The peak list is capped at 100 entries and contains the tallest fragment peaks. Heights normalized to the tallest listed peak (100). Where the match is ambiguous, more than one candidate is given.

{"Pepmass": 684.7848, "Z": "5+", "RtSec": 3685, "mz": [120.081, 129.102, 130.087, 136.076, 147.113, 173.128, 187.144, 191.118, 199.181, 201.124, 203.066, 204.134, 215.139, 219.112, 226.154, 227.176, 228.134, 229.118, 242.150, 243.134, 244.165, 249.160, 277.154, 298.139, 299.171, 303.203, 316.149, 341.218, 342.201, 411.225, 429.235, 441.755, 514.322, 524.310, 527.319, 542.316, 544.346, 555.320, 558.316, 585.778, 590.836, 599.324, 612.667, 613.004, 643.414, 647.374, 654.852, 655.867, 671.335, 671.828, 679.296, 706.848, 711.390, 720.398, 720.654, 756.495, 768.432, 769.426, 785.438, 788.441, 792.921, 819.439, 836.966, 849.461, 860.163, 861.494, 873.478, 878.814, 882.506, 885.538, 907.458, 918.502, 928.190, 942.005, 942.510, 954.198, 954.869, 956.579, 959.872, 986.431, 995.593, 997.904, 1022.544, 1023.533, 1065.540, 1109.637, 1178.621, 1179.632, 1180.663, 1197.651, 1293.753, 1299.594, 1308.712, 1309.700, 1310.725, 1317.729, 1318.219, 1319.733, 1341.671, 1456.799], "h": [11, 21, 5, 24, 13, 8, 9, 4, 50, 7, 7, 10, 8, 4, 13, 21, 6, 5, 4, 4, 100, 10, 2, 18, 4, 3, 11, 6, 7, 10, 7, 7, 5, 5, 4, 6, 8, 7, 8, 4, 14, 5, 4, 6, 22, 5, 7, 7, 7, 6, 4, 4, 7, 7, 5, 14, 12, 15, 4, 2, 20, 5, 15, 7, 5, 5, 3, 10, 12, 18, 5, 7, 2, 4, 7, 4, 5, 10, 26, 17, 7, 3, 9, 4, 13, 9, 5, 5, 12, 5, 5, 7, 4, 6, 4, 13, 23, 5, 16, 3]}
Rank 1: LLDSLPSDTRLVLLNAIYLSAKWKTTFDPK selected as M+1
Estimated confidence: good
Other possibilities: -
PTMs: none; Matched intensity: 47%; From protein: Plasma protease C1 inhibitor (SERPING1, P05155); Position in protein: 277-306; Taxon: Homo sapiens
Fragment ions: y1 at 147.113; y2 at 244.165; y8 at 1022.544; y11 at 1308.712; y11++ at 654.852; y12++ at 711.390; y13++ at 792.921; y14++ at 849.461; y16++ at 942.005; y22+++ at 860.163; y25+++ at 959.872; b2 at 227.176; b3 at 342.201; b4 at 429.235; b5 at 542.316; b12 at 1310.725; b12++ at 655.867; b16++ at 861.494; y1-H2O at 129.102; y1-NH3 at 130.087; y2-H2O at 226.154; y7-NH3 at 819.439; b4-H2O at 411.225; b5-H2O at 524.310; a2 at 199.181; a5 at 514.322; int. LDS-H2O at 298.139; int. LNA at 299.171; int. LDS at 316.149; int. LLN at 341.218; imm F at 120.081; imm Y at 136.076; y16++ 13C at 942.510

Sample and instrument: Derived from Homo sapiens. The peptides come from proteins digested with trypsin. The method of fragmentation was HCD.